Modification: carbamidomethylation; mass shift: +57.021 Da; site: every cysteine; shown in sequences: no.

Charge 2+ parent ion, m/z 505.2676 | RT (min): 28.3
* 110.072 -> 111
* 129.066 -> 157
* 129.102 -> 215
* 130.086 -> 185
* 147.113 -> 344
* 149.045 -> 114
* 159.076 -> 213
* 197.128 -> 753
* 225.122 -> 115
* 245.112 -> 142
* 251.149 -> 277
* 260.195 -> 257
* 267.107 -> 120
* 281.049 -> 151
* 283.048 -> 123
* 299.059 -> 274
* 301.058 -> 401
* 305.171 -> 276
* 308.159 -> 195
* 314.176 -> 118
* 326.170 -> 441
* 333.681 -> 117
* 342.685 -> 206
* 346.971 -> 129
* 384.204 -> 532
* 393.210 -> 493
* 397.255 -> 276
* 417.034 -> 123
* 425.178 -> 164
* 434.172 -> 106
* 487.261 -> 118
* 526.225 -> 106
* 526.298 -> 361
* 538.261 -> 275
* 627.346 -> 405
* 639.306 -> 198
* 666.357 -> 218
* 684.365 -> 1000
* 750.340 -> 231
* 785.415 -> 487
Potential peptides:
* (-17.03)-QITGTEHLK [secure, 99%]
PTMs: cyclisation to pyroglutamate on the N-terminus; Precursor error: -3.3 ppm; Matched intensity: 77%; Cleavages seen: 7 of 8; Source protein: PDZ and LIM domain protein 5 (PDLIM5, Q96HC4); Protein positions: 288-296; Neutral mass: 1008.521 Da; Order not fixed by the main ion series: Q1-I2
Peak identities:
147.113,y1 +K
260.195,y2 +L
397.255,y3 +H
526.298,y4 +E
627.346,y5 +T
314.176,y5++
684.365,y6 +G
342.685,y6++
785.415,y7 +T
393.210,y7++
225.122,b2 +(-17.03)-QI
326.170,b3 +T
750.340,b7
129.102,y1-H2O
130.086,y1-NH3
305.171,y5-H2O++
666.357,y6-H2O
333.681,y6-H2O++
384.204,y7-H2O++
308.159,b3-H2O
197.128,a2
159.076,int(TG)
251.149,int(HL)
267.107,int(EH)
425.178,int(GTEH)
110.072,imm H

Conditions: Sample species: Homo sapiens. Method used for fragmentation: HCD.